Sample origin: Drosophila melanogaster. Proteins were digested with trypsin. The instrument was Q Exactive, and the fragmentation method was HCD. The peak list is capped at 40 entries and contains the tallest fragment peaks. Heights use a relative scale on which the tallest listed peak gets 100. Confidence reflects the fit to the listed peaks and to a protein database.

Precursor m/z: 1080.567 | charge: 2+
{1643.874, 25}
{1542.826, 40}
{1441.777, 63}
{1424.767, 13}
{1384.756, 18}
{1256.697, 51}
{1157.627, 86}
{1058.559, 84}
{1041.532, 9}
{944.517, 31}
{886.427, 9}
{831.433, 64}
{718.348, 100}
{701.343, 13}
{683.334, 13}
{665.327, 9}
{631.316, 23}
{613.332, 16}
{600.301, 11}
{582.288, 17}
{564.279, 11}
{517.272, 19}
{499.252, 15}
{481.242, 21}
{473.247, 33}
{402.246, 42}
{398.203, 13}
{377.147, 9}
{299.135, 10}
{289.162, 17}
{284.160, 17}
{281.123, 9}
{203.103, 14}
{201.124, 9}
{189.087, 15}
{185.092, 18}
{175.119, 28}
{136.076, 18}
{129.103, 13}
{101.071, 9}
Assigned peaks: {"imm. Q": 101.071, "y1": 175.119, "int. TT-H2O": 185.092, "b2": 189.087, "int. SL": 201.124, "int. TT": 203.103, "b3-H2O": 284.160, "y2": 289.162, "b5-H2O": 398.203, "y3": 402.246, "b6-H2O": 499.252, "y4": 517.272, "b7-H2O": 600.301, "y5": 631.316, "b8-H2O": 701.343, "y6": 718.348, "y7": 831.433, "b10-H2O": 886.427, "y8": 944.517, "y9-NH3": 1041.532, "y9": 1058.559, "y10": 1157.627, "y11": 1256.697, "y12": 1384.756, "b15-H2O": 1424.767, "y13": 1441.777, "y14": 1542.826, "b17": 1643.874}
Interpretation: TSLGGTTTGQVVNLLSNDLNR, confident
PTMs: none; Molecular formula: C89H154N28O34; Theoretical neutral mass: 2159.1182 Da; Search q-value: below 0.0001; Stretches of unproven order: T1-S2, L3-T7